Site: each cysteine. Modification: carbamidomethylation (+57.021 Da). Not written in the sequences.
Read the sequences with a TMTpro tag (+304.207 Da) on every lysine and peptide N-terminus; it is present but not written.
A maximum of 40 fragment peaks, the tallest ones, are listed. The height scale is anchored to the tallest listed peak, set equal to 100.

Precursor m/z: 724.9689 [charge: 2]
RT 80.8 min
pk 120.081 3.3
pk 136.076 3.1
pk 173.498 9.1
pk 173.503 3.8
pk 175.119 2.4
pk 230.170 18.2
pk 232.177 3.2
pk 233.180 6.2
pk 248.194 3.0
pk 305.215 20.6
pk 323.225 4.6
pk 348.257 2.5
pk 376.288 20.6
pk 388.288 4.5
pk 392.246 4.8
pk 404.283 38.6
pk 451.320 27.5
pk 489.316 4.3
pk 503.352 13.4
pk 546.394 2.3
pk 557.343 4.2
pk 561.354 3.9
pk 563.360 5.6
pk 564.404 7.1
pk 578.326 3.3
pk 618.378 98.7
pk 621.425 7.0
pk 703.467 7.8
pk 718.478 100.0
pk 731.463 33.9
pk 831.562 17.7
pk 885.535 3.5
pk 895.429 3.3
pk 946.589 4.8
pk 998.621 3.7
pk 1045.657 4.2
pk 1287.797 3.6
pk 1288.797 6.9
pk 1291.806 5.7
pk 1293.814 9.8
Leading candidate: VVDIPGLK [very high]
PTMs: only the fixed ones | Calculated monoisotopic mass: 1447.9259 Da | Share of listed intensity explained: 78% | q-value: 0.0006 | Neutral mass: 1447.923 Da | Order taken from the database: none
Matched peaks:
pk 120.081 3.3 <unknown>
pk 136.076 3.1 <unknown>
pk 173.498 9.1 <unknown>
pk 173.503 3.8 <unknown>
pk 175.119 2.4 <unknown>
pk 230.170 18.2 <unknown>
pk 232.177 3.2 <unknown>
pk 233.180 6.2 <unknown>
pk 248.194 3.0 <unknown>
pk 305.215 20.6 <cleaved tag>
pk 323.225 4.6 <unknown>
pk 348.257 2.5 <unknown>
pk 376.288 20.6 <a1>
pk 388.288 4.5 <unknown>
pk 392.246 4.8 <unknown>
pk 404.283 38.6 <b1>
pk 451.320 27.5 <y1>
pk 489.316 4.3 <unknown>
pk 503.352 13.4 <b2>
pk 546.394 2.3 <y2-H2O>
pk 557.343 4.2 <unknown>
pk 561.354 3.9 <unknown>
pk 563.360 5.6 <unknown>
pk 564.404 7.1 <y2>
pk 578.326 3.3 <unknown>
pk 618.378 98.7 <b3>
pk 621.425 7.0 <y3>
pk 703.467 7.8 <a4>
pk 718.478 100.0 <y4>
pk 731.463 33.9 <b4>
pk 831.562 17.7 <y5>
pk 885.535 3.5 <b6>
pk 895.429 3.3 <unknown>
pk 946.589 4.8 <y6>
pk 998.621 3.7 <b7>
pk 1045.657 4.2 <y7>
pk 1287.797 3.6 <unknown>
pk 1288.797 6.9 <unknown>
pk 1291.806 5.7 <unknown>
pk 1293.814 9.8 <unknown>

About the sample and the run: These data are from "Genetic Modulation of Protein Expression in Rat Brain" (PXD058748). The sample material stems from Rattus norvegicus. Experimental condition: material: whole brain. The peptides result from digestion with trypsin. Instrument: Orbitrap Fusion (fragmentation by HCD).